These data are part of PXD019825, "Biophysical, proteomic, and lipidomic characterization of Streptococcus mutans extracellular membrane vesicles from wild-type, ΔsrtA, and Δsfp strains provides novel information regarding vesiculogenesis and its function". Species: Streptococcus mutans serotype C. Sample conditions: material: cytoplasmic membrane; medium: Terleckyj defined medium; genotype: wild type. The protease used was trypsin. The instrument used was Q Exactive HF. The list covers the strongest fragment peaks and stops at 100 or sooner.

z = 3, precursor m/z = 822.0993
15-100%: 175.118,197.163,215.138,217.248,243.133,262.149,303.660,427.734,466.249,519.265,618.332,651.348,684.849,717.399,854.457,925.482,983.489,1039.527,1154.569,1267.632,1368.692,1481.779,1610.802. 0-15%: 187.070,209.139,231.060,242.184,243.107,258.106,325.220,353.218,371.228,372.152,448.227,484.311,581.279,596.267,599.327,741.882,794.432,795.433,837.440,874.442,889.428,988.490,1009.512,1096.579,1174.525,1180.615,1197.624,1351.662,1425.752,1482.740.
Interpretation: KIELQNQEITIDNAHVVAWSR
P(correct): 0.99
Mods: none; Elemental formula: C108H174N32O34; Precursor mass error: -4.4 ppm; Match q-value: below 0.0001; Protein match: HTH DNA-binding protein (SMU_329, Q8DVY0); Order not shown by the fragments: K1-I2, Q5-Q7, A14-H15
Assignments: 175.118 is y1, 215.138 is internal IT, 242.184 is b2, 243.107 is internal QN, 243.133 is internal IE, 258.106 is internal QE, 262.149 is y2, 353.218 is b3-18, 371.228 is b3, 372.152 is internal NQE, 427.734 is b7^2+, 448.227 is y3, 484.311 is b4, 519.265 is y4, 599.327 is b10^2+, 618.332 is y5, 684.849 is y12^2+, 717.399 is y6, 837.440 is b7-17, 854.457 is b7, 874.442 is b15^2+, 925.482 is y8, 983.489 is b8, 1039.527 is y9, 1096.579 is b9, 1154.569 is y10, 1180.615 is b10-17, 1197.624 is b10, 1267.632 is y11, 1351.662 is y12-17, 1368.692 is y12, 1425.752 is b12, 1481.779 is y13, 1610.802 is y14